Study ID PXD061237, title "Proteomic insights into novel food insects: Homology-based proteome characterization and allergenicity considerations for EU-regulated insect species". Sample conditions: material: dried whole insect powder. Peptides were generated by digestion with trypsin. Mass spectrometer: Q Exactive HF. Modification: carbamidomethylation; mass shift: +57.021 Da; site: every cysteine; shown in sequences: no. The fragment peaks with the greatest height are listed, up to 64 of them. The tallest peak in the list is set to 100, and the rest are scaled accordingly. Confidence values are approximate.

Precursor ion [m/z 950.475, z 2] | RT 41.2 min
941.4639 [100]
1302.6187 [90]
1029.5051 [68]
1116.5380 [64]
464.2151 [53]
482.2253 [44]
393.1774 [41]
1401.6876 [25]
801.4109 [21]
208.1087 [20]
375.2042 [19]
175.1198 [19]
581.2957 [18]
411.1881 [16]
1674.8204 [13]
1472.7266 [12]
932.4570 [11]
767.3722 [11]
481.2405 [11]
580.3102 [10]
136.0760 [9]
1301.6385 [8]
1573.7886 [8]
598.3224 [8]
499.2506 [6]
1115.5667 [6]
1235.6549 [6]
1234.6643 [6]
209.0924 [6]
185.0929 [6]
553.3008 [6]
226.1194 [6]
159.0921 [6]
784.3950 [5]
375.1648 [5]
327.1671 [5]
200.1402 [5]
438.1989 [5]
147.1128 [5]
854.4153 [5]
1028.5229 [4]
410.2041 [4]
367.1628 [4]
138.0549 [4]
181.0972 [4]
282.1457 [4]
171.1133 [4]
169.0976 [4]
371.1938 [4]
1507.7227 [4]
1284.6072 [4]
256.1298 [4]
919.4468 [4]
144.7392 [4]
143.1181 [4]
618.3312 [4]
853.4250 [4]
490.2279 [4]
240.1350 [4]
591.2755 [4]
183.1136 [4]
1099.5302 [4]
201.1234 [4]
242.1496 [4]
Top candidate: QPTTAVWSPMPLTN(deam)AER
Estimated confidence: 99%
Mods: deamidation on N14
Share of listed intensity explained: 76%
Bond coverage: 13 of 16
Order not fixed by the main ion series: Q1-P2, P11-L12, A15-E16
Peak assignments:
941.4639 [100] "precursor-H2O 2+"
1302.6187 [90] "y11"
1029.5051 [68] "y9"
1116.5380 [64] "y10"
464.2151 [53] "?"
482.2253 [44] "b5-NH3"
393.1774 [41] "?"
1401.6876 [25] "y12"
801.4109 [21] "y7"
208.1087 [20] "b2-H2O"
375.2042 [19] "y3"
175.1198 [19] "y1"
581.2957 [18] "b6-NH3"
411.1881 [16] "b4-NH3"
1674.8204 [13] "y15"
1472.7266 [12] "y13"
932.4570 [11] "y8"
767.3722 [11] "b7-NH3"
481.2405 [11] "b5-H2O"
580.3102 [10] "b6-H2O"
136.0760 [9] "?"
1301.6385 [8] "?"
1573.7886 [8] "y14"
598.3224 [8] "b6"
499.2506 [6] "b5"
1115.5667 [6] "?"
1235.6549 [6] "?"
1234.6643 [6] "?"
209.0924 [6] "b2-NH3"
185.0929 [6] "SP internal"
553.3008 [6] "?"
226.1194 [6] "b2"
159.0921 [6] "Imm-W"
784.3950 [5] "b7"
375.1648 [5] "?"
327.1671 [5] "b3"
200.1402 [5] "?"
438.1989 [5] "?"
147.1128 [5] "?"
854.4153 [5] "b8-NH3"
1028.5229 [4] "?"
410.2041 [4] "b4-H2O"
367.1628 [4] "?"
138.0549 [4] "?"
181.0972 [4] "?"
282.1457 [4] "?"
171.1133 [4] "AV internal"
169.0976 [4] "?"
371.1938 [4] "PTTA internal"
1507.7227 [4] "b14-H2O"
1284.6072 [4] "y11-H2O"
256.1298 [4] "?"
919.4468 [4] "?"
144.7392 [4] "?"
143.1181 [4] "AV-CO internal"
618.3312 [4] "?"
853.4250 [4] "b8-H2O"
490.2279 [4] "y4"
240.1350 [4] "?"
591.2755 [4] "y5"
183.1136 [4] "?"
1099.5302 [4] "b10"
201.1234 [4] "?"
242.1496 [4] "?"